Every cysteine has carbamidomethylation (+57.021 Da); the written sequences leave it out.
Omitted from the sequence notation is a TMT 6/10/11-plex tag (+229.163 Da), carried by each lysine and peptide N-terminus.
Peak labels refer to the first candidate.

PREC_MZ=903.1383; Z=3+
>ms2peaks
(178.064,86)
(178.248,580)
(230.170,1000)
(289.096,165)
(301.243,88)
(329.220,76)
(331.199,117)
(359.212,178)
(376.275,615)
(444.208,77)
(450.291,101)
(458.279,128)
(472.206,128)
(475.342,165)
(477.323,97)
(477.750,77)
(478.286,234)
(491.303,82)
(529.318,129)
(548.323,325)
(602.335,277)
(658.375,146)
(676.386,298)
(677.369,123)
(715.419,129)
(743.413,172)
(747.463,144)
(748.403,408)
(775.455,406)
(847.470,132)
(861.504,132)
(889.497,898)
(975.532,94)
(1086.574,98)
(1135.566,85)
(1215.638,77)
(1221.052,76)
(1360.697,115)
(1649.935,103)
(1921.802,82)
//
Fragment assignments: 376.275 is y_1 +K, 491.303 is y_2 +D, 548.323 is y_3 +G, 677.369 is y_4 +E, 748.403 is y_5 +A, 847.470 is y_6 +V, 975.532 is y_7 +Q, 1135.566 is y_8 +C, 478.286 is b_2 +TF, 676.386 is b_4 +PT, 775.455 is b_5 +V, 889.497 is b_6 +N, 1360.697 is b_11, 658.375 is b_4-H2O, 450.291 is a_2, 747.463 is a_5, 861.504 is a_6, 289.096 is internal CQ, 472.206 is internal PSTGE, 230.170 is tag ion
Suggested sequence: TFPTVNPSTGEVICQVAEGDK
Estimated probability: 99%
Could also be: none
Mods: only the fixed ones; Monoisotopic mass: 2706.3940 Da; Mass error: -0.4 ppm; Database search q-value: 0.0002; Neutral mass: 2706.393 Da

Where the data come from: Taxonomy: Homo sapiens. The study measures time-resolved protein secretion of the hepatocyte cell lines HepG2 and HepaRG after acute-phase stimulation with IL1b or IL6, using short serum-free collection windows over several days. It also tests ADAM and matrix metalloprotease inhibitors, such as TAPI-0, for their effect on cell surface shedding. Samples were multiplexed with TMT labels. Conditions of this sample: material: secretome (cell culture supernatant). Digestion: trypsin. The instrument was Q Exactive.